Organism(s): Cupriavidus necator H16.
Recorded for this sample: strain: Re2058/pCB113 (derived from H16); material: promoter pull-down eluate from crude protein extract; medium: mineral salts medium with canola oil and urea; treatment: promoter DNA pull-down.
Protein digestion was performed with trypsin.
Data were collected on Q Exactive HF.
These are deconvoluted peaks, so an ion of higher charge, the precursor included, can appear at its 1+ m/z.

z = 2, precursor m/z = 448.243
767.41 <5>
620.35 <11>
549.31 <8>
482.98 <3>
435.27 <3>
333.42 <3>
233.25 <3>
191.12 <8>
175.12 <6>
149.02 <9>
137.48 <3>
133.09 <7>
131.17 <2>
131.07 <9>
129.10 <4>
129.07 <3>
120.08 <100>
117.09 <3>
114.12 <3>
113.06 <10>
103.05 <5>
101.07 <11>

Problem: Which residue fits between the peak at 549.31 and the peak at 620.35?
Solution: Gap 71.04: alanine (A), residue mass 71.04.

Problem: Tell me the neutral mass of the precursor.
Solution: Neutral mass = 2 × (m/z − 1.00728) = 894.471 Da.

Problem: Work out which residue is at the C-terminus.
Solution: The residue is arginine (R).

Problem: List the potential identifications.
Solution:
1) GAFANFLR (confident)

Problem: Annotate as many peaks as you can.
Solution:
* 101.07 = a2
* 120.08 = immonium F
* 129.07 = b2
* 175.12 = y1
* 435.27 = y3
* 549.31 = y4
* 620.35 = y5
* 767.41 = y6

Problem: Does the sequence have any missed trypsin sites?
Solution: Zero.

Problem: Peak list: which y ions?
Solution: y1, y3, y4, y5 and y6.

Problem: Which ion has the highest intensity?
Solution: For m/z 120.08, the assignment is immonium F: the immonium ion of phenylalanine.